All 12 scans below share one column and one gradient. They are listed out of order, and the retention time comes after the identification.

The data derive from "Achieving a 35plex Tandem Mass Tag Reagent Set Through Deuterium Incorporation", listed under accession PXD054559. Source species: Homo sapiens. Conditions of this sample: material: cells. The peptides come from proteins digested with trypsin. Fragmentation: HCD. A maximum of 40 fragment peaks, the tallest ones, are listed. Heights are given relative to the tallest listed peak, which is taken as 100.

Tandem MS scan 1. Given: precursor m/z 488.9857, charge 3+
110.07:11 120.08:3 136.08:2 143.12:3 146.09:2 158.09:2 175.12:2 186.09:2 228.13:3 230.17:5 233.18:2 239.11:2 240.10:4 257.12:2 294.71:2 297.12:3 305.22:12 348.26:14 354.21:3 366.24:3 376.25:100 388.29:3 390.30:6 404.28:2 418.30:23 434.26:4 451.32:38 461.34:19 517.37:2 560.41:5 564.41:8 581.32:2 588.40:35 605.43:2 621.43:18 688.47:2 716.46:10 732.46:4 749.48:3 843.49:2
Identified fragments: y1 +K(+304.21) 451.32; y2 +L 564.41; y3 +G 621.43; y4 +Q 749.48; b1 +(+304.21)-A 376.25; b3 +LV 588.40; b4 +Q 716.46; y4-NH3 732.46; a1 348.26; a2 461.34; a3 560.41; a4 688.47; int. QG-CO 158.09; int. QG 186.09; int. VQ 228.13; int. QQ 257.12; intact tag 305.22
Proposed sequence: (+304.21)-ALVQQGLK(+304.21)
Confidence in the match: confident
Other possibilities: -
RT: 39.6 min

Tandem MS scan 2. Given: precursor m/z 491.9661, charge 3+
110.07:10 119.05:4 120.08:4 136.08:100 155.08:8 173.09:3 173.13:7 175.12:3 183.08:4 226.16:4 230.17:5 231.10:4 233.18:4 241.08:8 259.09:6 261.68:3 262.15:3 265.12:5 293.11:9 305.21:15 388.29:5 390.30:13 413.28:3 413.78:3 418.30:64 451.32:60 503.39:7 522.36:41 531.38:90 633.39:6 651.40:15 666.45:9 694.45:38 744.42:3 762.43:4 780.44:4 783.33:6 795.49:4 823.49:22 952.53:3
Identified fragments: y1 +K(+304.21) 451.32; y1(2+) 226.16; y2 +A 522.36; y2(2+) 261.68; y3 +E 651.40; y4 +E 780.44; b1 +(+304.21)-L 418.30; b2 +L 531.38; b3 +Y 694.45; b4 +E 823.49; b5 +E 952.53; y3-H2O 633.39; y4-H2O 762.43; a1 390.30; a2 503.39; a3 666.45; a4 795.49; int. EE-CO 231.10; int. EE-H2O 241.08; int. EE 259.09; int. YE-CO 265.12; int. YE 293.11; imm(Y) 136.08; intact tag 305.21
Proposed sequence: (+304.21)-LLYEEAK(+304.21)
Confidence in the match: confident
Other possibilities: -
RT: 45.1 min

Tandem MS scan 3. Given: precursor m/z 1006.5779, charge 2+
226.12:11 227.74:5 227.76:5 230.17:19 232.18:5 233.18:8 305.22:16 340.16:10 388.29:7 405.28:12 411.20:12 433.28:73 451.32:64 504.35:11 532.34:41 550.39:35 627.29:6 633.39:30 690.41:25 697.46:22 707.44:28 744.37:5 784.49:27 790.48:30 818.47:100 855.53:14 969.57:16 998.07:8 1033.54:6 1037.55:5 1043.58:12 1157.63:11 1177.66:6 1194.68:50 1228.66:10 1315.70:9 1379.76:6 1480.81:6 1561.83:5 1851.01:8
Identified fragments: y1 +K(+304.21) 451.32; y2 +V 550.39; y3 +F 697.46; y4 +S 784.49; y5 +A 855.53; y6 +N 969.57; y8 +PQ 1194.68; y10 +GQ 1379.76; y11 +T 1480.81; b1 +(+304.21)-Q 433.28; b2 +V 532.34; b3 +T 633.39; b4 +G 690.41; b5 +Q 818.47; b7 +PQ 1043.58; b8 +N 1157.63; b9 +A 1228.66; b10 +S 1315.70; b12 +FV 1561.83; y8-NH3 1177.66; a1 405.28; a2 504.35; a5 790.48; p-NH3(2+) 998.07; int. QP 226.12; int. PQN 340.16; int. GQPQ 411.20; intact tag 305.22
Proposed sequence: (+304.21)-QVTGQPQNASFVK(+304.21)
Confidence in the match: confident
Other possibilities: -
RT: 34.6 min

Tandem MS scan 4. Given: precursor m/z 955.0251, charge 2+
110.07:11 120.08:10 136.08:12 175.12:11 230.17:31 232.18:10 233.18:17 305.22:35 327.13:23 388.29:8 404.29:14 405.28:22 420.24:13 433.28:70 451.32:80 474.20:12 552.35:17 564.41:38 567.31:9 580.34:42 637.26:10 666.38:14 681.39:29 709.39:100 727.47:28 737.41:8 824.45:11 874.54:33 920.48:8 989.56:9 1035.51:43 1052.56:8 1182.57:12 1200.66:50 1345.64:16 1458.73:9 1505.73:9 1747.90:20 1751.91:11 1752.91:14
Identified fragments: y1 +K(+304.21) 451.32; y2 +L 564.41; y3 +Y 727.47; y4 +F 874.54; y5 +D 989.56; y7 +PN 1200.66; b1 +(+304.21)-Q 433.28; b2 +F 580.34; b3 +E 709.39; b5 +PN 920.48; b6 +D 1035.51; b7 +F 1182.57; b8 +Y 1345.64; b9 +L 1458.73; a1 405.28; a2 552.35; a3 681.39; int. PND 327.13; int. PNDF 474.20; int. PNDFY 637.26; imm(F) 120.08; imm(Y) 136.08; intact tag 305.22
Proposed sequence: (+304.21)-QFEPNDFYLK(+304.21)
Confidence in the match: confident
Other possibilities: -
Further peaks fit a co-eluting peptide: (+304.21)-DFVASIDATYAK(+304.21)/2 at m/z 955.04, with b2 567.31; b3 666.38; b4 737.41; b5 824.45; b7 1052.56
RT: 67.7 min

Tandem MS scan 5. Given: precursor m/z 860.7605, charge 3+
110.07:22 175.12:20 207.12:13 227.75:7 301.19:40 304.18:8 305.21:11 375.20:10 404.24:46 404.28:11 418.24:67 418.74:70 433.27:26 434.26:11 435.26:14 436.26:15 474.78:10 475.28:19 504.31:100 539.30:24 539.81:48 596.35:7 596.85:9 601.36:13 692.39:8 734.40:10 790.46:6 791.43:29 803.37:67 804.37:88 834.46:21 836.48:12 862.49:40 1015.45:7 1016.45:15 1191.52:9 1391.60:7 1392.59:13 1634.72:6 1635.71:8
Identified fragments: y1 +R 175.12; y3 +AE 375.20; y7 803.37; y9 +PD 1015.45; b1 +(+304.21)-Q 433.27; b2 +A 504.31; b3 +P 601.36; b5(2+) +PH 418.24; b6(2+) +I 474.78; b7(2+) +E 539.30; imm(H) 110.07; intact tag 305.21; b5(2+) 13C 418.74
Proposed sequence: (+304.21)-QAPPHIELSNSSPDPMAEAER
Confidence in the match: confident
Other possibilities: -
RT: 43.4 min

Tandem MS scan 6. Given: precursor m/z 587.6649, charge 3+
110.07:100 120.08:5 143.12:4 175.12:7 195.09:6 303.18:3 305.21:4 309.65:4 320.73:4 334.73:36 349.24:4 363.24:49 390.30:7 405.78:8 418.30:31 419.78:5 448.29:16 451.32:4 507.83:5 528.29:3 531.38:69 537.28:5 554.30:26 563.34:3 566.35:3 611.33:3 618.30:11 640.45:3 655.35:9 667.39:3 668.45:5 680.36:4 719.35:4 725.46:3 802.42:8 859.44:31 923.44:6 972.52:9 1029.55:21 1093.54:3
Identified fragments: y1 +R 175.12; y2 +Q 303.18; y5 +PAM(+15.99) 618.30; y5(2+) 309.65; y6 +T 719.35; y8 +GF 923.44; y10 +GL 1093.54; b1 +(+304.21)-I 418.30; b2 +L 531.38; b3 +H 668.45; b3(2+) 334.73; b4 +G 725.46; b4(2+) 363.24; b5(2+) +L 419.78; b6(2+) +G 448.29; y5-CH4SO 554.30; y6-CH4SO 655.35; y7-CH4SO 802.42; y8-CH4SO 859.44; y9-CH4SO 972.52; y10-CH4SO 1029.55; b8-H2O(2+) 563.34; a1 390.30; a3 640.45; int. HG 195.09; imm(H) 110.07; imm(F) 120.08; intact tag 305.21
Proposed sequence: (+304.21)-ILHGLGFTPAM(+15.99)QR
Confidence in the match: confident
Other possibilities: -
RT: 53.3 min

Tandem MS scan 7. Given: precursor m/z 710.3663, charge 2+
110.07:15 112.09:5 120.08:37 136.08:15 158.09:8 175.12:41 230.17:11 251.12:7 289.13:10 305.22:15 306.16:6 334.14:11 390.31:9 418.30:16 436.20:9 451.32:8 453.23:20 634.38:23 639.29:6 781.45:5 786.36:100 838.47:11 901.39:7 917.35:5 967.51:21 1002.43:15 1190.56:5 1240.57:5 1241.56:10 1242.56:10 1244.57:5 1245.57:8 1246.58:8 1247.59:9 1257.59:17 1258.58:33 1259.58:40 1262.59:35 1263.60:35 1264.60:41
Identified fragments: y1 +R 175.12; y2 +M 306.16; y3 +F 453.23; y5 +GE 639.29; y6 +F 786.36; y7 +D 901.39; y8 +T 1002.43; b1 +(+304.21)-I 418.30; b3 +TD 634.38; b4 +F 781.45; b5 +G 838.47; b6 +E 967.51; y1-NH3 158.09; y2-NH3 289.13; y3-NH3 436.20; a1 390.31; int. FGE 334.14; imm(R-NH3) 112.09; imm(F) 120.08; intact tag 305.22
Proposed sequence: (+304.21)-ITDFGEFMR
Confidence in the match: confident
Other possibilities: -
RT: 72.5 min

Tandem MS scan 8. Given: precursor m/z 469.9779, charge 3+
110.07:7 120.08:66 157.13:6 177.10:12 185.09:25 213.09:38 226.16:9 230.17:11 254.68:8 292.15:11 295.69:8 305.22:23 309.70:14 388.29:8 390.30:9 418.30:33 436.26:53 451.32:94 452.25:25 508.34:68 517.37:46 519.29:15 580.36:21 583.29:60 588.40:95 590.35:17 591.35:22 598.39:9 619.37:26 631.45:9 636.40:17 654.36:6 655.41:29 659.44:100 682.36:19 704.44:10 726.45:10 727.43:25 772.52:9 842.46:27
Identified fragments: y1 +K(+304.21) 451.32; y1(2+) 226.16; y2 +G 508.34; y2(2+) 254.68; y3 +Q 636.40; b1 +(+304.21)-L 418.30; b2 +V 517.37; b3 +A 588.40; b4 +A 659.44; b5 +L 772.52; y3-NH3 619.37; a1 390.30; a4 631.45; intact tag 305.22
Proposed sequence: (+304.21)-LVAALQGK(+304.21)
Confidence in the match: confident
Other possibilities: -
RT: 55.9 min

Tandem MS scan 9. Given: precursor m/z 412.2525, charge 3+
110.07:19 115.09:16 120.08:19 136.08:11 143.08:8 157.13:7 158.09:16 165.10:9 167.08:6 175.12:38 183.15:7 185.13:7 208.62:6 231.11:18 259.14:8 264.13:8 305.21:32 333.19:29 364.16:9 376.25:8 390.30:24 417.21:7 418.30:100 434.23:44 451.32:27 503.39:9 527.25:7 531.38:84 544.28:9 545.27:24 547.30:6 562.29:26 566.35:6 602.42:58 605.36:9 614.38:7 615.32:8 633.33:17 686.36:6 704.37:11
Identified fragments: y1 +R 175.12; y3 +GT 333.19; y4 +T 434.23; y5 +Q 562.29; y6 +A 633.33; y7 +A 704.37; b1 +(+304.21)-L 418.30; b2 +I 531.38; b3 +A 602.42; y1-NH3 158.09; y2-NH3 259.14; y4-NH3 417.21; y4-H2O(2+) 208.62; y5-H2O 544.28; y5-NH3 545.27; y6-H2O 615.32; y7-H2O 686.36; a1 390.30; a2 503.39; int. AA-CO 115.09; int. AA 143.08; int. IA-CO 157.13; int. IA 185.13; intact tag 305.21
Proposed sequence: (+304.21)-LIAAQTGTR
Confidence in the match: confident
Other possibilities: -
RT: 23.8 min

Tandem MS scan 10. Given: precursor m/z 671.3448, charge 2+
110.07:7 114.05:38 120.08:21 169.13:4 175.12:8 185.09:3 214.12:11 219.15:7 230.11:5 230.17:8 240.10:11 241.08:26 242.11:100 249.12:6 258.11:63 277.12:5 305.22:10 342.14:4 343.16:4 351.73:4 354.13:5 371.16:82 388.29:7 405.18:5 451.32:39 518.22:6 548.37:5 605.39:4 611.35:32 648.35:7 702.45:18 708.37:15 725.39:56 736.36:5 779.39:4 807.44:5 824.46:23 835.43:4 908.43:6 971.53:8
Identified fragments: y1 +K(+304.21) 451.32; y2 +C(+57.02) 611.35; y3 +N 725.39; y4 +V 824.46; y5 +F 971.53; b1 +(+42.01)-A 114.05; b2 +Q 242.11; b3 +E 371.16; b4 +F 518.22; y3-NH3 708.37; y4-NH3 807.44; b3-NH3 354.13; a2 214.12; a3 343.16; int. QE-CO 230.11; int. QE-H2O 240.10; int. EF-CO 249.12; int. QE 258.11; int. EF 277.12; int. QEF 405.18; imm(F) 120.08; intact tag 305.22
Proposed sequence: (+42.01)-AQEFVNC(+57.02)K(+304.21)
Confidence in the match: confident
Other possibilities: -
RT: 36.7 min

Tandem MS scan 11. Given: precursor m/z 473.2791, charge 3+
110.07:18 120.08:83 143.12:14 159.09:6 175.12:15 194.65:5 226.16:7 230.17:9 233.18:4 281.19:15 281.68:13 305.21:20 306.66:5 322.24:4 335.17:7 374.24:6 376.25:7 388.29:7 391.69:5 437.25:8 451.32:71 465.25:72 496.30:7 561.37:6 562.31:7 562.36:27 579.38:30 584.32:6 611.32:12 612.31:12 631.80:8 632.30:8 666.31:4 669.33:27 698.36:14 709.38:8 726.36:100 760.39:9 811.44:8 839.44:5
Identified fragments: y1 +K(+304.21) 451.32; y1(2+) 226.16; y2 +Q 579.38; b1 +(+304.21)-C(+57.02) 465.25; b2 +F 612.31; b3 +G 669.33; b4 +G 726.36; b5 +L 839.44; y2-H2O 561.37; y2-NH3(2+) 281.68; a1 437.25; a2 584.32; a4 698.36; a5 811.44; imm(F) 120.08; intact tag 305.21
Proposed sequence: (+304.21)-C(+57.02)FGGLQK(+304.21)
Confidence in the match: fairly confident
Other possibilities: -
RT: 37.5 min

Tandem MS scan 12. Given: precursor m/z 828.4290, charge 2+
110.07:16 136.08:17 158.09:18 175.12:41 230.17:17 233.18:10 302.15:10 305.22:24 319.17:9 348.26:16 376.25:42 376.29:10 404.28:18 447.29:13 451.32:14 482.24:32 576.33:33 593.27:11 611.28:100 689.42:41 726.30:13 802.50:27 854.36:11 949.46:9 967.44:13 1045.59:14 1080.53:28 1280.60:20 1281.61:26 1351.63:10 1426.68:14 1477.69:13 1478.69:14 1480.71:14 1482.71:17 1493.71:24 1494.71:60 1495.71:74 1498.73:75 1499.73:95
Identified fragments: y1 +R 175.12; y3 +SG 319.17; y4 +Y 482.24; y5 +E 611.28; y6 +D 726.30; y7 +Q 854.36; y8 +L 967.44; y9 +L 1080.53; y11 +AE 1280.60; b1 +(+304.21)-A 376.25; b2 +A 447.29; b3 +E 576.33; b4 +L 689.42; b5 +L 802.50; b7 +QD 1045.59; y1-NH3 158.09; y3-NH3 302.15; y5-H2O 593.27; a1 348.26; imm(Y) 136.08; intact tag 305.22; y11 13C 1281.61
Proposed sequence: (+304.21)-AAELLQDEYSGR
Confidence in the match: confident
Other possibilities: -
RT: 43.2 min